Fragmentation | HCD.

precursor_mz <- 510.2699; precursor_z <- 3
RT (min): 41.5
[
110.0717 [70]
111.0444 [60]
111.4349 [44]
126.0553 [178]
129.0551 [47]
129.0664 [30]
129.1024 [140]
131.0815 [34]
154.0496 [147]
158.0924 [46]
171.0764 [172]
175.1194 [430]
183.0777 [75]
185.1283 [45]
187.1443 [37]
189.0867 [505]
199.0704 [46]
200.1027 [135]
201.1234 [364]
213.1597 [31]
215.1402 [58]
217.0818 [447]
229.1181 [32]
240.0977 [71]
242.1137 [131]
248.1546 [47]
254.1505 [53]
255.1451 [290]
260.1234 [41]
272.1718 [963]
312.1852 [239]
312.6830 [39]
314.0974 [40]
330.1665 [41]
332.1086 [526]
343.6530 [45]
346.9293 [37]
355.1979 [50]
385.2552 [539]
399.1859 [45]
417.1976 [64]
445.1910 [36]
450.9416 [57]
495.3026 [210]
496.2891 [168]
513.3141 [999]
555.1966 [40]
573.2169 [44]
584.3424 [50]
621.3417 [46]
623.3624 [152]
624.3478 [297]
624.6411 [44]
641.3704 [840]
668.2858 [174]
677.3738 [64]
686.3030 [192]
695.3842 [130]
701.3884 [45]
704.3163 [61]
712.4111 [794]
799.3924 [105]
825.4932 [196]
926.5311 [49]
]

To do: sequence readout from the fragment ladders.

The precursor at m/z 510.2699 with charge 3+ has a neutral mass of 1527.788 Da.

From the C-terminus, the y series, with water plus one proton (19.018) as its origin:
y1 175.1194: +156.1016 = R
y2 272.1718: +97.0524 = P
y3 385.2552: +113.0834 = L/I
y4 513.3141: +128.0589 = Q
y5 641.3704: +128.0563 = Q
y6 712.4111: +71.0407 = A
y7 825.4932: +113.0821 = L/I
Last y ion to whole peptide (MH+): 703.30 = an unassigned stretch

Take a proton (1.007) as the start and read the b series from the N-terminus:
b2 217.0818: +216.0745 = a gap, perhaps D + T, or E + S
b3 332.1086: +115.0268 = D
b4 445.1910: +113.0824 = L/I
b? 704.3163: +259.1253 = a gap, perhaps K + M

From these steps alone: {216.0745}DL{259.1253}LAQQLPR. Mass does not tell L from I, so L stands for either.

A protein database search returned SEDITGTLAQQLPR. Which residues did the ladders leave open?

- SE: calculated 216.075, observed 216.0745
- TGT: calculated 259.117, observed 259.1253
Total: 1527.789 Da calculated, 1527.788 Da from the precursor.

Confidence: 0.99
Peak labels: [(513.3141, "y4"), (272.1718, "y2"), (641.3704, "y5"), (712.4111, "y6"), (385.2552, "y3"), (332.1086, "b3"), (189.0867, "a2"), (217.0818, "b2"), (175.1194, "y1"), (201.1234, "DI-CO internal"), (624.3478, "y5-NH3"), (255.1451, "y2-NH3"), (495.3026, "y4-H2O"), (825.4932, "y7"), (686.3030, "b7-H2O"), (496.2891, "y4-NH3"), (200.1027, "AQ internal"), (242.1137, "TGT-H2O internal"), (695.3842, "y6-NH3"), (417.1976, "a4"), (704.3163, "b7"), (215.1402, "IT internal"), (158.0924, "y1-NH3"), (199.0704, "b2-H2O"), (185.1283, "LA internal"), (330.1665, "DIT internal"), (260.1234, "TGT internal"), (314.0974, "b3-H2O"), (187.1443, "IT-CO internal"), (445.1910, "b4"), (229.1181, "DI internal")]